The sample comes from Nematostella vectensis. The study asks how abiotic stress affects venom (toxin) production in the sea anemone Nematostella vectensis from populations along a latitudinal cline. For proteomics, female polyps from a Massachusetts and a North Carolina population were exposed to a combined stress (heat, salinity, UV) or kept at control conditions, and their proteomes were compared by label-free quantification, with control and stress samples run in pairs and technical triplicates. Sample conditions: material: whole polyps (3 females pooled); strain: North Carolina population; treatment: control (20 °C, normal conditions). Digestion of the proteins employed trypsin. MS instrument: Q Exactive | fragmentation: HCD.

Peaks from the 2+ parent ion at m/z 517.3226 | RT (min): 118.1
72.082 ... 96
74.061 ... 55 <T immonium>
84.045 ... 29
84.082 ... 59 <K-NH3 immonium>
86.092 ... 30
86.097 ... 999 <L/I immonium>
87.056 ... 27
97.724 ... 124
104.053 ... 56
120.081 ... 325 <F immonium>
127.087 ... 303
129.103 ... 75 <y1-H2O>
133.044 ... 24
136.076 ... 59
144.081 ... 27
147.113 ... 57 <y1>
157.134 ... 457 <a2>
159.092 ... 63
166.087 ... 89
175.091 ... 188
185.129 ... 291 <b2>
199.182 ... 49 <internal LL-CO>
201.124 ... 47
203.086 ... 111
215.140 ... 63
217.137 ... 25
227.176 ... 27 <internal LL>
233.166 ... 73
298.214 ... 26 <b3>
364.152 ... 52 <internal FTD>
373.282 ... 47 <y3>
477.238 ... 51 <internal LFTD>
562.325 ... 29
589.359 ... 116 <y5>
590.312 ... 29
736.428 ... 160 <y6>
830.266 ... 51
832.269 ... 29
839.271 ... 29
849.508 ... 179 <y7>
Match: ALLFTDLIK (0.98)
Chemical formula: C50H84N10O13 | Calculated monoisotopic mass: 1032.6219 Da | Precursor error: +8.4 ppm | Explained intensity: 65% | Bonds covered: 5 of 8 | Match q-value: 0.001 | Taxon: Nematostella vectensis | Neutral mass: 1032.631 Da